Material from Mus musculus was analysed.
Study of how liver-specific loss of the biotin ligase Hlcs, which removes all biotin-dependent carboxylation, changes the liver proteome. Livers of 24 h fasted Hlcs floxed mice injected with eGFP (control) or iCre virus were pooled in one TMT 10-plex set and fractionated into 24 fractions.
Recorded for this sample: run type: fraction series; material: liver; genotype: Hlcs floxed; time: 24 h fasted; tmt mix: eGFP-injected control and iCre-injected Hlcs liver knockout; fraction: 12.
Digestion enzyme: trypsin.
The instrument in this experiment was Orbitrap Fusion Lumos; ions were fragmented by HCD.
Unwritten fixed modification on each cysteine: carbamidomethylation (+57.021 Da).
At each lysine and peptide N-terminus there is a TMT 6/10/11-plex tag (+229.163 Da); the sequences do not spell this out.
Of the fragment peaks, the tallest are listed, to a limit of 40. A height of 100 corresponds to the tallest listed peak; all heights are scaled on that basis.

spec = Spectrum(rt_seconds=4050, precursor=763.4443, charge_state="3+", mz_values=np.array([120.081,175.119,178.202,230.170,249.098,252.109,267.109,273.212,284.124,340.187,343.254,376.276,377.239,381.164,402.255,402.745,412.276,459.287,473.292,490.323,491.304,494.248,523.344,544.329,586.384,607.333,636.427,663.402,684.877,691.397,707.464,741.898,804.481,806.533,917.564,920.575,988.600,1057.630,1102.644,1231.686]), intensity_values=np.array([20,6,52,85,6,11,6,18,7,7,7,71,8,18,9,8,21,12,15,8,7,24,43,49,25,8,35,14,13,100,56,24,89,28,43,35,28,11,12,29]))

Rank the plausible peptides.
ATAAFILANEHNVALFK
Reliability: confident, 99%

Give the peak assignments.
691.397 is b(5), 804.481 is b(6), 230.170 is cleaved tag, 376.276 is y(1), 707.464 is y(4), 544.329 is b(4), 523.344 is y(2), 917.564 is b(7), 920.575 is y(6), 636.427 is y(3), 1231.686 is b(10), 988.600 is b(8), 806.533 is y(5), 741.898 is b(12)++, 120.081 is imm F, 273.212 is a(1), 473.292 is b(3), 663.402 is a(5), 684.877 is b(11)++, 1102.644 is b(9), 1057.630 is y(7), 252.109 is int HN, 402.255 is b(2), 267.109 is int EH, 249.098 is int EH-H2O

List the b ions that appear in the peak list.
b2, b3, b4, b5, b6, b7, b8, b9, b10, b11 and b12.